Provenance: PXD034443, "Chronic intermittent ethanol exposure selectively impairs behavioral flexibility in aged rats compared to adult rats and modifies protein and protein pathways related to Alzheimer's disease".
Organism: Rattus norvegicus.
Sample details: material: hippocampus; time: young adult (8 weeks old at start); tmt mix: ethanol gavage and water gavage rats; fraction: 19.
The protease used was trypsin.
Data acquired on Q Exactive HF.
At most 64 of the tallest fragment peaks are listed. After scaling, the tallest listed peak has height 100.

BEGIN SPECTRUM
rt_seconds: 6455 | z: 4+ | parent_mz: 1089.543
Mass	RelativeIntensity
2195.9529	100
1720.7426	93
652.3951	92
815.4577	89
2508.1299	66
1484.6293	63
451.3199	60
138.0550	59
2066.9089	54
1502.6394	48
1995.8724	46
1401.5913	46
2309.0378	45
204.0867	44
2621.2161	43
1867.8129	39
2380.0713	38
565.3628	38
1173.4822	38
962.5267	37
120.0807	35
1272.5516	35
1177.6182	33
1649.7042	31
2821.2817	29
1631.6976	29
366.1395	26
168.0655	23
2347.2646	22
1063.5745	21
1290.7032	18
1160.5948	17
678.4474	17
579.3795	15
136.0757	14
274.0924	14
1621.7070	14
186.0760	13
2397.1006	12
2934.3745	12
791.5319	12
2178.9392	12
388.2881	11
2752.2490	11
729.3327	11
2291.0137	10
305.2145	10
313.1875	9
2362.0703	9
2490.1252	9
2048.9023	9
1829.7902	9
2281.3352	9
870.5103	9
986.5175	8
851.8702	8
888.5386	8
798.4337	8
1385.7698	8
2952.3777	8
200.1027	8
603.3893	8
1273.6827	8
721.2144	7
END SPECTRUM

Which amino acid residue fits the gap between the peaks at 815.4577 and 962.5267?
The difference is 147.0690, which corresponds to phenylalanine (F), residue mass 147.0684.

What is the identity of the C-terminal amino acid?
The residue is lysine (K).

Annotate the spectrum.
* 451.3199 = y_1 +K[TMTpro]
* 565.3628 = y_2 +N
* 652.3951 = y_3 +S
* 815.4577 = y_4 +Y
* 962.5267 = y_5 +F
* 1063.5745 = y_6 +T
* 1177.6182 = y_7 +N
* 1290.7032 = y_8 +I
* 729.3327 = b_6
* 1173.4822 = b_10
* 1272.5516 = b_11 +V
* 1401.5913 = b_12 +E
* 1502.6394 = b_13 +T
* 1649.7042 = b_14 +F
* 1720.7426 = b_15 +A
* 1867.8129 = b_16 +F
* 1995.8724 = b_17 +Q
* 2066.9089 = b_18 +A
* 2195.9529 = b_19 +E
* 2309.0378 = b_20 +I
* 2380.0713 = b_21 +A
* 2508.1299 = b_22 +Q
* 2621.2161 = b_23 +L
* 2752.2490 = b_24 +M
* 2952.3777 = b_26 +SL
* 798.4337 = y_4-NH3
* 1160.5948 = y_7-NH3
* 1273.6827 = y_8-NH3
* 1385.7698 = y_9-H2O
* 1484.6293 = b_13-H2O
* 1631.6976 = b_14-H2O
* 851.8702 = b_15-H2O^2
* 2048.9023 = b_18-H2O
* 2178.9392 = b_19-NH3
* 2291.0137 = b_20-H2O
* 2362.0703 = b_21-H2O
* 2490.1252 = b_22-H2O
* 2821.2817 = b_25-H2O
* 2934.3745 = b_26-H2O
* 1621.7070 = a_14
* 200.1027 = QA internal
* 313.1875 = IAQ internal
* 120.0807 = immonium F
* 136.0757 = immonium Y
* 305.2145 = cleaved tag

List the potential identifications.
#1 PEEVHHGEEEVETFAFQAEIAQLMSLIINTFYSNK[TMTpro] [very likely, 90%]
#2 EPEVHHGEEEVETFAFQAEIAQLMSLIINTFYSNK[TMTpro] [long shot, 10%]
The order of two neighbouring residues is in doubt.

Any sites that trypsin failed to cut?
It has none.

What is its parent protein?
Heat shock protein HSP 90-beta (Hsp90ab1, P34058), residues 2 to 36 (not unique: other genes encoding it, 2).

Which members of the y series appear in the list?
y1, y2, y3, y4, y5, y6, y7 and y8.

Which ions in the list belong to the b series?
b6, b10, b11, b12, b13, b14, b15, b16, b17, b18, b19, b20, b21, b22, b23, b24 and b26.